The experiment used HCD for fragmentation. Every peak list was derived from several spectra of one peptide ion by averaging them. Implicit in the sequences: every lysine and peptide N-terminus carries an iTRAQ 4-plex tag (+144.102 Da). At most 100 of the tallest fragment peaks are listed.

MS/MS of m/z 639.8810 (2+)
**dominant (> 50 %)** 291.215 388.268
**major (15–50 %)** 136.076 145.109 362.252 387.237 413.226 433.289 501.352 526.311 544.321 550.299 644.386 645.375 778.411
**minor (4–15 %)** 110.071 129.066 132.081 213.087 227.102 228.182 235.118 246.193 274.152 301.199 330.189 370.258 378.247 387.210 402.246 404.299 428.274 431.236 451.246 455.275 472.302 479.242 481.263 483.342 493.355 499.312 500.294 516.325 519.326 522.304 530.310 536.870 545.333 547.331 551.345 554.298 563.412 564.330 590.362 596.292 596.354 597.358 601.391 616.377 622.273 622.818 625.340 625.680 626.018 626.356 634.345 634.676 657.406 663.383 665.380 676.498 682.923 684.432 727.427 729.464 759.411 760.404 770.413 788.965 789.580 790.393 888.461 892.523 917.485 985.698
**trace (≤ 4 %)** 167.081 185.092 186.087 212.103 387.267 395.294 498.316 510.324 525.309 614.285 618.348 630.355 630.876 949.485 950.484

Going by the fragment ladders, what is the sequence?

The precursor ion (m/z 639.8810, charge 2+) has a neutral mass of 1277.747 Da.

Beginning at water plus a proton (19.018), read the y ions from the C-terminus:
y1 291.215: +272.197 = K(+144.10)
y2 388.268: +97.053 = P
y3 501.352: +113.084 = L/I
y4 616.377: +115.025 = D
y5 729.464: +113.087 = L/I
y6 892.523: +163.059 = Y
Intact peptide (MH+) less the final y ion: 386.23 = a mass that would fit E + L/I, after taking off the terminal +144.10

From a start of one proton (1.007), the b ions read from the N-terminal end:
b1 274.152: +273.145 = E with the terminal +144.10
b2 387.237: +113.085 = L/I
b3 550.299: +163.062 = Y
b4 663.383: +113.084 = L/I
b5 778.411: +115.028 = D
Last b -> MH+ - H2O (whole peptide): 482.33 = residues left unassigned

The matched peptide is ELYIDIPK, calculated mass 1277.747 Da. The steps do not tell L from I, so the letters chosen there are not shown by the ladders.

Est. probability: 99%
Explained peaks:
136.076 → immonium Y
145.109 → tag ion
274.152 → b1
291.215 → y1
370.258 → y2-H2O
387.237 → b2
388.268 → y2
483.342 → y3-H2O
501.352 → y3
522.304 → a3
550.299 → b3
616.377 → y4
630.876 → precursor-H2O++
645.375 → b4-H2O
663.383 → b4
729.464 → y5
760.404 → b5-H2O
778.411 → b5
892.523 → y6